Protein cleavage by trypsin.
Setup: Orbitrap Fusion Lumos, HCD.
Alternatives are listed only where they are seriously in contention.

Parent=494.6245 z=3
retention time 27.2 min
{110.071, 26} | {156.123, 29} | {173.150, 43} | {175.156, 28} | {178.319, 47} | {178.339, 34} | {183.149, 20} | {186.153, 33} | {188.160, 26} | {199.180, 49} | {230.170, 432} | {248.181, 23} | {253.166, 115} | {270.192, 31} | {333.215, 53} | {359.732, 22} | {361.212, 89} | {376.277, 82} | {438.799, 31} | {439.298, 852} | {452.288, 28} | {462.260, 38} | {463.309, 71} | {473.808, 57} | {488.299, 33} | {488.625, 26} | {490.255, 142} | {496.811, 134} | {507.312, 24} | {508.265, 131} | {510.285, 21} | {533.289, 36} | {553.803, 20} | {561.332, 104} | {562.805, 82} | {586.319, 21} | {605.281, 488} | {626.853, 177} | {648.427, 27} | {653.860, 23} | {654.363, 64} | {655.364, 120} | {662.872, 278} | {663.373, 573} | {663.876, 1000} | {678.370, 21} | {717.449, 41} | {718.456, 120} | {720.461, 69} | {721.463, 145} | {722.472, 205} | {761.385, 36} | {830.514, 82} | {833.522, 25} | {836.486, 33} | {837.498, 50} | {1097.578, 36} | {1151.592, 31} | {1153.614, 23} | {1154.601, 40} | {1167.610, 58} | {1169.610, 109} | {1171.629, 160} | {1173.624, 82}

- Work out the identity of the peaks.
  376.277: y1; 463.309: y2; 439.298: y4++; 496.811: y5++; 561.332: y6++; 361.212: b1; 490.255: b2; 605.281: b3; 510.285: b5++; 553.803: b6++; 488.299: y5-NH3++; 333.215: a1; 462.260: a2; 488.625: p-H2O+++; 230.170: intact tag

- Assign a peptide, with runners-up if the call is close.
  [TMT6plex]-MEN[Deamidated]GK[TMT6plex]SK[TMT6plex] (confidence 0.98)